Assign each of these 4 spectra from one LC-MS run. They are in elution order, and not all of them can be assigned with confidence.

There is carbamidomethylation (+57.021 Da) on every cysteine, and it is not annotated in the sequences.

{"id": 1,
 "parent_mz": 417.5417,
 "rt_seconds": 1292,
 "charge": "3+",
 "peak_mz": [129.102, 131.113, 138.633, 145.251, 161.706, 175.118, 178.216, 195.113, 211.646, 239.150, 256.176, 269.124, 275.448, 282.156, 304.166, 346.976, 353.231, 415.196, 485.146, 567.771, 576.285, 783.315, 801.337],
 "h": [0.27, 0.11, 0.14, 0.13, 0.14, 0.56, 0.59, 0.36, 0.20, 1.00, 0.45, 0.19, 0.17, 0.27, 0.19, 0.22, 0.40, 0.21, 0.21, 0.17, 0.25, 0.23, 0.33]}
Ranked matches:
* VRPPQEEQ(-17.03)ER | tentative
* VRPPQ(-17.03)EEQER | doubtful
Ion assignments for the leading candidate:
m/z 175.118: y1
m/z 304.166: y2
m/z 415.196: y3
m/z 801.337: y6
m/z 576.285: y9^2+
m/z 256.176: b2
m/z 353.231: b3
m/z 783.315: y6-H2O
m/z 567.771: y9-NH3^2+
m/z 239.150: b2-NH3
m/z 195.113: internal PP

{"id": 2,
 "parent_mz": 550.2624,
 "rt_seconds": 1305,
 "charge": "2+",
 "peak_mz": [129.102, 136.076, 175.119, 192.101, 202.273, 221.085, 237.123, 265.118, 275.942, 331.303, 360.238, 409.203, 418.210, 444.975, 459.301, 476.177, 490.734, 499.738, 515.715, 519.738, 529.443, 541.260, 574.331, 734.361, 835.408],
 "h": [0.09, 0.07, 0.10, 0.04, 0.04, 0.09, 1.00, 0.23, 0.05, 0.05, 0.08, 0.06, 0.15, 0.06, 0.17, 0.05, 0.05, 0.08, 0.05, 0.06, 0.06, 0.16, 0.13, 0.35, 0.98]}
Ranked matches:
* TYTCDVGKR | confident
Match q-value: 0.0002
Source protein: Retinol dehydrogenase 10 (RDH10, Q8IZV5)
Taxon: Homo sapiens
Ion assignments:
m/z 175.119: y1
m/z 360.238: y3
m/z 459.301: y4
m/z 574.331: y5
m/z 734.361: y6
m/z 835.408: y7
m/z 418.210: y7^2+
m/z 499.738: y8^2+
m/z 265.118: b2
m/z 409.203: y7-H2O^2+
m/z 490.734: y8-H2O^2+
m/z 237.123: a2
m/z 541.260: prec-H2O^2+
m/z 136.076: Y immonium

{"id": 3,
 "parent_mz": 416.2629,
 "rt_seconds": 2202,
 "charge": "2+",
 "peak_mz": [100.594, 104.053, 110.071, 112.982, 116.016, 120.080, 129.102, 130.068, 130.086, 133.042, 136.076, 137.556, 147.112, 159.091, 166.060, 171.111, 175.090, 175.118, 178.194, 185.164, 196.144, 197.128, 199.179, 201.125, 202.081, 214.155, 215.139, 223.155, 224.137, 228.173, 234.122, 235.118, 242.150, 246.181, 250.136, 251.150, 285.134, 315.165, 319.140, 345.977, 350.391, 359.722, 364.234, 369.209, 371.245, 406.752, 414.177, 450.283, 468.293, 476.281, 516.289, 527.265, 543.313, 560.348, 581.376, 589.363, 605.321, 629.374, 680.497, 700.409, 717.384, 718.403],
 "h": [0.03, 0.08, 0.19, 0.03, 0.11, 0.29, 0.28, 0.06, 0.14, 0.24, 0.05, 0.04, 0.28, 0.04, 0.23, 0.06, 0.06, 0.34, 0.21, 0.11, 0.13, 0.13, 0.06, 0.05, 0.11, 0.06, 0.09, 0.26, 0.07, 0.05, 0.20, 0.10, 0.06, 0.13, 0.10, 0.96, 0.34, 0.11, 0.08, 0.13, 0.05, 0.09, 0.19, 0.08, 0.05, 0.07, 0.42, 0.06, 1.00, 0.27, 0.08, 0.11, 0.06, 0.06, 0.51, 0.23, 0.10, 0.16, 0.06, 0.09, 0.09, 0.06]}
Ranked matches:
* LHLPPVR | leaning
Ion assignments:
m/z 175.118: y1
m/z 468.293: y4
m/z 581.376: y5
m/z 359.722: y6^2+
m/z 251.150: b2
m/z 364.234: b3
m/z 450.283: y4-H2O
m/z 223.155: a2
m/z 110.071: H immonium

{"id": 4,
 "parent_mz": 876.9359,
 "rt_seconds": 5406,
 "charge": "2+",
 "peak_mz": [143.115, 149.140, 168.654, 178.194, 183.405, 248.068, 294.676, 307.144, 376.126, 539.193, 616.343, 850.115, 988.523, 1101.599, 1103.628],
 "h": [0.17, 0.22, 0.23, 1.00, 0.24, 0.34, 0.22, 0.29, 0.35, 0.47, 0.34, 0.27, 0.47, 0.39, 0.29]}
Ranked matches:
* SCQYILGVESPVICK | confident
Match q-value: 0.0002
Source protein: Endoplasmic reticulum lectin 1 (ERLEC1, Q96DZ1)
Taxon: Homo sapiens
Ion assignments:
m/z 307.144: y2
m/z 616.343: y5
m/z 988.523: y9
m/z 1101.599: y10
m/z 248.068: b2
m/z 376.126: b3
m/z 539.193: b4

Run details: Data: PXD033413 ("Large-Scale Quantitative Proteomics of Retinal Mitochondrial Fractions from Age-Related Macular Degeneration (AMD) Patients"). Sample from Homo sapiens. Cleavage enzyme: trypsin. Mass spectrometer: Orbitrap Fusion Lumos.